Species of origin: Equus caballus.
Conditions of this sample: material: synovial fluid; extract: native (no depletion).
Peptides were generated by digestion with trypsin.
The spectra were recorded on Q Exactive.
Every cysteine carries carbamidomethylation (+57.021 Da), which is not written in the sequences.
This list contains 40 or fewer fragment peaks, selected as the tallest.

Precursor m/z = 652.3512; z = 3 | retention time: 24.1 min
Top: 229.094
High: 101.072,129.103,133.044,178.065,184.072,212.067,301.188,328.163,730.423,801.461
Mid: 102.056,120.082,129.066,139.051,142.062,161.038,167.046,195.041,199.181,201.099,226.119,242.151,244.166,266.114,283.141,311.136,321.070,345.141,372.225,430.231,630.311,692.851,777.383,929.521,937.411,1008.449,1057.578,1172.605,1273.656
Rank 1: NNVLIQTDQQATTRPQK
Probability correct: 99%
PTMs: none | Protein match: Immunoglobulin heavy constant epsilon (IGHE, A0A9L0S2W4) | Protein positions: 367-383 | Organism: Equus caballus | Order not shown by the fragments: L4-Q6, T12-R14, P15-K17
Fragment matches:
Q immonium 101.072
y1-H2O 129.103
a2 201.099
b2-NH3 212.067
int PQ 226.119
b2 229.094
int IQ 242.151
b3-NH3 311.136
b3 328.163
int QTD 345.141
y3 372.225
y12-NH3++ 692.851
y6 730.423
y7 801.461
y8 929.521
y9 1057.578
y10 1172.605
y11 1273.656
Apparently also in the isolation window: CCGAEDKEACFAEEGPK (3+), giving y2 244.166, y3 301.188, b2 321.070, y4 430.231, y6 630.311, y7 777.383, y8 937.411, y9 1008.449